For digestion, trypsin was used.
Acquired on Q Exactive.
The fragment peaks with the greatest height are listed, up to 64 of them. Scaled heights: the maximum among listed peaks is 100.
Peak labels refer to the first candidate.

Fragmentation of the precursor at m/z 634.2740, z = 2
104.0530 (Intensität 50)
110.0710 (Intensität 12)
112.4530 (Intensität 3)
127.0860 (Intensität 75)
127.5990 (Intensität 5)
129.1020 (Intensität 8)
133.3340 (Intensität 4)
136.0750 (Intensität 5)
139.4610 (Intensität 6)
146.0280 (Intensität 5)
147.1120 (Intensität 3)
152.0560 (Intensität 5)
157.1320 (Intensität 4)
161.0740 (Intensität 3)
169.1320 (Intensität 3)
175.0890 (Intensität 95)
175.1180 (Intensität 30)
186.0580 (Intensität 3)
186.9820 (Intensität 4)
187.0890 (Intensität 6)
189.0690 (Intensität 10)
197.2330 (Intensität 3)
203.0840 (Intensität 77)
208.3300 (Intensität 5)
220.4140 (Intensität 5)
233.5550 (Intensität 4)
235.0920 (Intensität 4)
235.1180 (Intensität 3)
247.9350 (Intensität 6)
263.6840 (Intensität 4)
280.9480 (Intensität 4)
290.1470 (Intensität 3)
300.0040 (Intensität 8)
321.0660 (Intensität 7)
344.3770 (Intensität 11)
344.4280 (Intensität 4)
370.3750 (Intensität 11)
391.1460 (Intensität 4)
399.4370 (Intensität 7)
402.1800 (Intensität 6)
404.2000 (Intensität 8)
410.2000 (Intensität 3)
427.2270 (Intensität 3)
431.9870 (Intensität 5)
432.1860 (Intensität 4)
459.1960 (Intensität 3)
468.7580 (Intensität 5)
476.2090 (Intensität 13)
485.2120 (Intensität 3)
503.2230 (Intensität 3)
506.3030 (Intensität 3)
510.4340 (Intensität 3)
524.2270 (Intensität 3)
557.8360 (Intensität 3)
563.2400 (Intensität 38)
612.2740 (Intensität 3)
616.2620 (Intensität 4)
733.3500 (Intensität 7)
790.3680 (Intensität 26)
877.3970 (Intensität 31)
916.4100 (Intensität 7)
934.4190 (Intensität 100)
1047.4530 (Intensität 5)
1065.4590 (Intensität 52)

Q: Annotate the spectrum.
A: [(175.1180, "y1"), (290.1470, "y2"), (476.2090, "y4"), (563.2400, "y5"), (733.3500, "y7"), (790.3680, "y8"), (877.3970, "y9"), (934.4190, "y10"), (1065.4590, "y11"), (203.0840, "b2"), (391.1460, "b4"), (916.4100, "y10-H2O"), (459.1960, "y10-NH3^2"), (1047.4530, "y11-H2O"), (524.2270, "y11-H2O^2"), (616.2620, "b7-H2O"), (175.0890, "a2"), (161.0740, "internal MG-CO"), (189.0690, "internal MG"), (104.0530, "imm. M")]

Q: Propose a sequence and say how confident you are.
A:
1. AMMGSGVASGEDR (prob. 99%)

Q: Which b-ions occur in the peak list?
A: b2 and b4.

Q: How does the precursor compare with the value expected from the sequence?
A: Against the calculated m/z of 634.2739, the error is +0.1 ppm.

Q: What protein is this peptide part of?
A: Cell division protein FtsZ (ftsZ, P0A9A8, Escherichia coli), residues 223 to 235.